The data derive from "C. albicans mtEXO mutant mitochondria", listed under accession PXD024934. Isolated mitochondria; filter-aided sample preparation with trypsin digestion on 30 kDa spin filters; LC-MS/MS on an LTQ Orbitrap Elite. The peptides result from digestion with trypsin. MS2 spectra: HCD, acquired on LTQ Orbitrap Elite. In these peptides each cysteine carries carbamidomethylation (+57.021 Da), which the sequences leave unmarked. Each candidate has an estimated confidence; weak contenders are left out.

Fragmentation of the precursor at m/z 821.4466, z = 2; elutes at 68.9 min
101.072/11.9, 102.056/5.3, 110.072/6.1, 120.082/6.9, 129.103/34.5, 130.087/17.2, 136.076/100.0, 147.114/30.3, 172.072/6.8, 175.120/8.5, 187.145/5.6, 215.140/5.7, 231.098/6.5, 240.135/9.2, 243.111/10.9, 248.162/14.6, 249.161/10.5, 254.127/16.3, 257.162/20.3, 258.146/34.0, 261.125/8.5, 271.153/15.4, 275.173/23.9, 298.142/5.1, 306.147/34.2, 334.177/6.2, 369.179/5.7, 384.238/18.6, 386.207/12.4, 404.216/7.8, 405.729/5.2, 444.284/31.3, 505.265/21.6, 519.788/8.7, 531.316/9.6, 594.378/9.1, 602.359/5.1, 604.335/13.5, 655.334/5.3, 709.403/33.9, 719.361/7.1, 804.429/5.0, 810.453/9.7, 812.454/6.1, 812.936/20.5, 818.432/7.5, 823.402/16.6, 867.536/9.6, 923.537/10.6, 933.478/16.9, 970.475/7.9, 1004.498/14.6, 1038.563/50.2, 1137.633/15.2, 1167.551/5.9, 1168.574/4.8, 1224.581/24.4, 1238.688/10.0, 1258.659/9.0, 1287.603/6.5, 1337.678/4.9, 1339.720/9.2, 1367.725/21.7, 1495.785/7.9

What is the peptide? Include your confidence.
NRIPIDTIDVTEQK (confidence 99%)

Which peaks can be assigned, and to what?
- imm. Q, 101.072
- imm. E, 102.056
- y1-18, 129.103
- y1-17, 130.087
- y1, 147.114
- internal-TI-28, 187.145
- internal-TI, 215.140
- internal-TE, 231.098
- b2-17, 254.127
- y2-18, 257.162
- y2-17, 258.146
- b2, 271.153
- y2, 275.173
- b3, 384.238
- y3-18, 386.207
- y3, 404.216
- b7^2, 405.729
- y4, 505.265
- b9^2, 519.788
- b5, 594.378
- y5, 604.335
- internal-PIDTID, 655.334
- b6, 709.403
- y6, 719.361
- b7, 810.453
- parent-17^2, 812.936
- b8, 923.537
- b9, 1038.563
- b10, 1137.633
- b11, 1238.688
- y11, 1258.659
- b12, 1367.725
- b13, 1495.785